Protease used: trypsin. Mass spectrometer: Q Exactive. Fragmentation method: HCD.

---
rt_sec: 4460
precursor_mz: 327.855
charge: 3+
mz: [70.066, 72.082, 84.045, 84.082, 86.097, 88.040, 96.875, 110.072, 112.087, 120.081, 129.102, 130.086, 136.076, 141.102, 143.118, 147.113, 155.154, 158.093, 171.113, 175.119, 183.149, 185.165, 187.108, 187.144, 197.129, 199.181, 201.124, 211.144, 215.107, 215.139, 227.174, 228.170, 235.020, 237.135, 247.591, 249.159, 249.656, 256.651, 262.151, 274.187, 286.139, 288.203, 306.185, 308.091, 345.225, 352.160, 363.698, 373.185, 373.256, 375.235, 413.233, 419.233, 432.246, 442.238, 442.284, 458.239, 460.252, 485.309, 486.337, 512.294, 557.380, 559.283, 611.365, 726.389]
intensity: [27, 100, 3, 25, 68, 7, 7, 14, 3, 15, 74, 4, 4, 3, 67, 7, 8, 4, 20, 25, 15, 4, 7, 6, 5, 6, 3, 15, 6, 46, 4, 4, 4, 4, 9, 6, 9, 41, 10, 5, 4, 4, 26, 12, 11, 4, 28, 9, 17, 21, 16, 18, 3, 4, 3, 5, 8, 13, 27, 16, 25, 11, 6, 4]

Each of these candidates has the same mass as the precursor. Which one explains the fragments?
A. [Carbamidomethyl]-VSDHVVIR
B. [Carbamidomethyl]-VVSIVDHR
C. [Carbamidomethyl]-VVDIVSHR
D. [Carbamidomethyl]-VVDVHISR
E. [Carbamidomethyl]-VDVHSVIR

D, i.e. [Carbamidomethyl]-VVDVHISR.

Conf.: 85%
Assignments:
72.08	imm(V)
129.10	a1
86.10	imm(L/I)
256.65	y4²⁺
363.70	y6²⁺
306.19	y5²⁺
175.12	y1
375.24	y3
512.29	y4
413.23	y7²⁺
110.07	imm(H)
262.15	y2
88.04	imm(D)
611.37	y5
726.39	y6
228.17	a2
352.16	internal DVH
237.14	internal VH
158.09	y1-NH3
201.12	internal IS
112.09	imm(R-NH3)